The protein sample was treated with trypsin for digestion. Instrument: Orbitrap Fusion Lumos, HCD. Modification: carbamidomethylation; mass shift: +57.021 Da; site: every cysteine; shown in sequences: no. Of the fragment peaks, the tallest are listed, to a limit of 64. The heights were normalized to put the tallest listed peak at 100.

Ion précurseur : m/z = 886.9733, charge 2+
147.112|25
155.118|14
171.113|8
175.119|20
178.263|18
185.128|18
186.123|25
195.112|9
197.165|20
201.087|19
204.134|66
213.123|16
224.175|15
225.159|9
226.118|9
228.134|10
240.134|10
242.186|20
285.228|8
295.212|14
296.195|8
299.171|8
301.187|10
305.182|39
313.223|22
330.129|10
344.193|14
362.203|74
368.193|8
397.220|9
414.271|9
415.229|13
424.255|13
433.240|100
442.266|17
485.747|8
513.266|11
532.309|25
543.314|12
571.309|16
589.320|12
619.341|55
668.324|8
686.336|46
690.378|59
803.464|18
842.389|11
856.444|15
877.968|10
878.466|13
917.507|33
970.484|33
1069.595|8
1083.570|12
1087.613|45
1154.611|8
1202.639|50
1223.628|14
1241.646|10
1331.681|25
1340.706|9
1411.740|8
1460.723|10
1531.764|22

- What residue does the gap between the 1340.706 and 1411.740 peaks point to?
  Observed difference: 71.034. Matching residue: alanine (A). Residue mass: 71.037.

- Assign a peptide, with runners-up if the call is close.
  KLAEEN[+0.9840]GINIASVAGTGK
Confidence: near certain

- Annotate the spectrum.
  m/z 147.112: y1
m/z 204.134: y2
m/z 305.182: y3
m/z 362.203: y4
m/z 433.240: y5
m/z 532.309: y6
m/z 619.341: y7
m/z 690.378: y8
m/z 803.464: y9
m/z 917.507: y10
m/z 1087.613: y12
m/z 1202.639: y13
m/z 1331.681: y14
m/z 1460.723: y15
m/z 1531.764: y16
m/z 242.186: b2
m/z 313.223: b3
m/z 442.266: b4
m/z 571.309: b5
m/z 686.336: b6
m/z 856.444: b8
m/z 970.484: b9
m/z 485.747: b9++
m/z 1083.570: b10
m/z 1154.611: b11
m/z 1241.646: b12
m/z 1340.706: b13
m/z 1411.740: b14
m/z 186.123: y2-H2O
m/z 344.193: y4-H2O
m/z 415.229: y5-H2O
m/z 1069.595: y12-H2O
m/z 224.175: b2-H2O
m/z 225.159: b2-NH3
m/z 295.212: b3-H2O
m/z 296.195: b3-NH3
m/z 424.255: b4-H2O
m/z 668.324: b6-H2O
m/z 1223.628: b12-H2O
m/z 285.228: a3
m/z 414.271: a4
m/z 543.314: a5
m/z 877.968: p-H2O++
m/z 878.466: p-NH3++
m/z 171.113: internal-GI
m/z 185.128: internal-LA
m/z 201.087: internal-AE
m/z 228.134: internal-IN
m/z 299.171: internal-NIA
m/z 330.129: internal-AEE

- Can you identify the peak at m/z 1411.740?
  The ion b14 accounts for m/z 1411.740: the first 14 residues (KLAEENGINIASVA), charge 1+.